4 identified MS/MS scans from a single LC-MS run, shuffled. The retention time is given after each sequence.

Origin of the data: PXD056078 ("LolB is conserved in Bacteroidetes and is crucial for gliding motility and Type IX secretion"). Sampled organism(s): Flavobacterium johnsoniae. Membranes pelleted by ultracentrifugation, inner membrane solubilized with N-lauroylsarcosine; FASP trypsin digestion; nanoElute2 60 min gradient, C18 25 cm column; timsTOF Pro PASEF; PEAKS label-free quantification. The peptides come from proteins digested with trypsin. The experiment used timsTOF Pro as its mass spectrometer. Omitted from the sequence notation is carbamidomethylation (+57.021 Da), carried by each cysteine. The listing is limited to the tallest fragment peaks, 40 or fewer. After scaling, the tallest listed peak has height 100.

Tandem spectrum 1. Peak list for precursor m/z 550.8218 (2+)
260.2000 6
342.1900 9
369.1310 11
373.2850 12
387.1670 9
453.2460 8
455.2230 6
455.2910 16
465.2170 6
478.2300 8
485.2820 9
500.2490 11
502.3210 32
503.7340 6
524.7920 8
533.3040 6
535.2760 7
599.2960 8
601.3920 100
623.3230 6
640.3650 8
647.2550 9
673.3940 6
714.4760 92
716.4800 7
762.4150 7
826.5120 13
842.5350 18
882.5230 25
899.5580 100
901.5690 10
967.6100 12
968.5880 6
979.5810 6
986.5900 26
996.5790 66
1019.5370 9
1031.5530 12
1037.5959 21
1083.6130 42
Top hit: NSGQLVELIK
Match probability: 99%
Peaks accounted for:
m/z 899.5580: y8
m/z 601.3920: y5
m/z 714.4760: y6
m/z 502.3210: y4
m/z 986.5900: y9
m/z 882.5230: y8-NH3
m/z 842.5350: y7
m/z 455.2910: internal LVEL
m/z 373.2850: y3
m/z 500.2490: b5
m/z 485.2820: y9-NH3 2+
m/z 387.1670: b4
m/z 260.2000: y2
m/z 968.5880: y9-H2O
Retention time: 35.6 min

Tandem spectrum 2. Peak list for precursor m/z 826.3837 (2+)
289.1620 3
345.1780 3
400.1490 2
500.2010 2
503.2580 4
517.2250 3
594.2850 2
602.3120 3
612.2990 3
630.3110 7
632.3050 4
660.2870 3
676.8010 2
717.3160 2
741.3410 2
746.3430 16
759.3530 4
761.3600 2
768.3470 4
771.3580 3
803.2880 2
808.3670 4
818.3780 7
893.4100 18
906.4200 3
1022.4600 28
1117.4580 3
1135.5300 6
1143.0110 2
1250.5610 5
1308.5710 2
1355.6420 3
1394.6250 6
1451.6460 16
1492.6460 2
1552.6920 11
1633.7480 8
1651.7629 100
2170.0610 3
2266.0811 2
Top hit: VTGSGDIEFNEDVNR
Match probability: 99%
Peaks accounted for:
m/z 1651.7629: parent
m/z 1022.4600: y8
m/z 893.4100: y7
m/z 1451.6460: y13
m/z 746.3430: y6
m/z 1552.6920: y14
m/z 630.3110: b7
m/z 1135.5300: y9
m/z 1394.6250: y12
m/z 1250.5610: y10
m/z 632.3050: y5
m/z 759.3530: b8
m/z 503.2580: y4
m/z 345.1780: b4
m/z 289.1620: y2
m/z 517.2250: b6
m/z 602.3120: a7
m/z 612.2990: b7-H2O
m/z 906.4200: b9
m/z 717.3160: y13-H2O 2+
m/z 741.3410: b8-H2O
Retention time: 27.2 min

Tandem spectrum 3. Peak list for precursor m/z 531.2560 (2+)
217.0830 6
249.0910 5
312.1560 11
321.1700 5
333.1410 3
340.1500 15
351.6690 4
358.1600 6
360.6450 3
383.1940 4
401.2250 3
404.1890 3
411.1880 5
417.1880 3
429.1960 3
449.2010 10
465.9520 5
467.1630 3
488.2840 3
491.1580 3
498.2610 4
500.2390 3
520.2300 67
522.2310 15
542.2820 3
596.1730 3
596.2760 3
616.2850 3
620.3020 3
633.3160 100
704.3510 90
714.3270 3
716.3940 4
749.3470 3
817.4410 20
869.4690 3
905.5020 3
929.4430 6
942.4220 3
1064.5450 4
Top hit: EDIAIACNR
Match probability: 99%
Peaks accounted for:
m/z 633.3160: y5
m/z 704.3510: y6
m/z 520.2300: y4
m/z 817.4410: y7
m/z 340.1500: b3-H2O
m/z 449.2010: y3
m/z 217.0830: a2
m/z 358.1600: b3
m/z 411.1880: b4-H2O
m/z 429.1960: b4
m/z 616.2850: y5-NH3
m/z 542.2820: b5
Retention time: 20.3 min

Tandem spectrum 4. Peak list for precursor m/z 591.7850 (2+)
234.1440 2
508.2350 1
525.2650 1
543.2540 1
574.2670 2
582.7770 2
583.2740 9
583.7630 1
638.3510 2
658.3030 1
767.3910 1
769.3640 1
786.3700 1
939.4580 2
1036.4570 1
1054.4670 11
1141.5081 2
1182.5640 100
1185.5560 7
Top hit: KDGDELQYSK
Match probability: 99%
Peaks accounted for:
m/z 1182.5640: parent
m/z 1054.4670: y9
m/z 583.2740: parent-NH3 2+
m/z 234.1440: y2
m/z 582.7770: parent-H2O 2+
m/z 638.3510: y5
m/z 1036.4570: b9
m/z 767.3910: y6
m/z 658.3030: b6
m/z 786.3700: b7
m/z 508.2350: y4-NH3
m/z 525.2650: y4
Retention time: 12.1 min